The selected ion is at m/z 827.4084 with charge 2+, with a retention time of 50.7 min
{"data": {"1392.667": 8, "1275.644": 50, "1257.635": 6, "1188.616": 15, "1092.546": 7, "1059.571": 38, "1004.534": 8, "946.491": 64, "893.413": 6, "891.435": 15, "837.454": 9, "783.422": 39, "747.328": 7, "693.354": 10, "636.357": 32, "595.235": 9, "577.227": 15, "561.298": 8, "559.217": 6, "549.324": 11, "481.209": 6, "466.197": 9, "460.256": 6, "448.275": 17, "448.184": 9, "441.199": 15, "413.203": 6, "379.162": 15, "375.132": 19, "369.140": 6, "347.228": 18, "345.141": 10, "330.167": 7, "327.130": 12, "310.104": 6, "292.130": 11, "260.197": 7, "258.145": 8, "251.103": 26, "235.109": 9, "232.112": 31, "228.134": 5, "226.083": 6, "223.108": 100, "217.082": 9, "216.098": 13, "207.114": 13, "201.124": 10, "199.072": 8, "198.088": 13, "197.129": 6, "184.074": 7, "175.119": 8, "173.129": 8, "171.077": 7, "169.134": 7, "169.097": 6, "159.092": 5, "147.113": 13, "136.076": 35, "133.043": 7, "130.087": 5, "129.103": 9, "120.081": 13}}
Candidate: SYQSEIYFSTTSLK 0.99
Chemical formula: C75H112N16O26
Calculated mass: 1652.7934 Da
Mass error: +5.4 ppm
Intensity explained: 74%
Backbone bonds with an ion: 12 of 13
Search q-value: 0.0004
Observed mass: 1652.802 Da
Stretches of unproven order: S1-Y2
Peak labels: 147.11 = y1; 260.20 = y2; 347.23 = y3; 448.28 = y4; 549.32 = y5; 636.36 = y6; 783.42 = y7; 946.49 = y8; 1059.57 = y9; 1188.62 = y10; 1275.64 = y11; 251.10 = b2; 379.16 = b3; 466.20 = b4; 595.24 = b5; 129.10 = y1-H2O; 130.09 = y1-NH3; 1257.64 = y11-H2O; 693.35 = y12-H2O 2+; 448.18 = b4-H2O; 577.23 = b5-H2O; 223.11 = a2; 173.13 = SL-CO internal; 198.09 = QS-H2O internal; 199.07 = SE-H2O internal; 201.12 = SL internal; 207.11 = FS-CO internal; 216.10 = QS internal; 217.08 = SE internal; 235.11 = FS internal; 292.13 = YQ internal; 327.13 = QSE-H2O internal; 330.17 = SEI internal; 345.14 = QSE internal; 120.08 = imm. F; 136.08 = imm. Y

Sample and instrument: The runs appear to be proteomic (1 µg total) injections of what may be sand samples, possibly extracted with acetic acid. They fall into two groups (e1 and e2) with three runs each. The protease used was trypsin. MS2 fragmentation method: HCD.